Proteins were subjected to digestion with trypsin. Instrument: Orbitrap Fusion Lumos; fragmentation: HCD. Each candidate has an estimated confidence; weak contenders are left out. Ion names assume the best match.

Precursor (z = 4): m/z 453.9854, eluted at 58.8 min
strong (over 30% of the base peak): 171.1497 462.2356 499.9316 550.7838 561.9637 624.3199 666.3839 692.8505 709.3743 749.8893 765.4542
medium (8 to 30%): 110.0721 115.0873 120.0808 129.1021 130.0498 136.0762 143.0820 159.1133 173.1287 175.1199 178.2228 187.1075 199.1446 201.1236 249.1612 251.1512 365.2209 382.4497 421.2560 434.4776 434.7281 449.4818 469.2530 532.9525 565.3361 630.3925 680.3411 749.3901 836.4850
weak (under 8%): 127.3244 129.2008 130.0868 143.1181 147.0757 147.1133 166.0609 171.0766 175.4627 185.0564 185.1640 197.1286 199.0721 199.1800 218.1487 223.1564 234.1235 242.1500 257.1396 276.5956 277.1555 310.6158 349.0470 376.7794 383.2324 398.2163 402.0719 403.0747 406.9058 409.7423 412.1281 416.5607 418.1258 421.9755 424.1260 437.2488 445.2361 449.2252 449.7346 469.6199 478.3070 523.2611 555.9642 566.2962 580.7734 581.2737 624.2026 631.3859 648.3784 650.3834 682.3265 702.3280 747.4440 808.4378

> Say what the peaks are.
y(1)+ +R	175.1199
y(6)+	682.3265
y(8)++ +VR	469.2530
y(9)++ +Y	550.7838
y(10)++ +F	624.3199
y(11)++ +H	692.8505
y(11)+++	462.2356
y(12)++ +L	749.3901
y(12)+++	499.9316
y(13)+++ +V	532.9525
y(14)+++ +S	561.9637
b(1)+ +[+42.0106]-S	130.0498
b(5)+	566.2962
b(2)-H2O+	199.0721
p-H2O++++	449.4818
p-NH3++++	449.7346
internal-SV-CO	159.1133
internal-SV	187.1075
internal-LH-CO	223.1564
internal-LH	251.1512
internal-RPSG	398.2163
internal-SVLH	437.2488
immonium H	110.0721
immonium F	120.0808
immonium Y	136.0762
y(12)++ 13C	749.8893

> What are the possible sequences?
[+42.0106]-SSVLHFYVRPSGHER (99%)
Looks chimeric with: AAVTSLFAK, charge 2, m/z 454.27; its peaks: b(2)+ 143.0820, y(1)+ 147.1133, y(2)+ 218.1487, b(3)+ 242.1500, y(3)+ 365.2209, y(4)+ 478.3070, y(5)+ 565.3361, y(6)+ 666.3839, y(7)+ 765.4542, y(8)+ 836.4850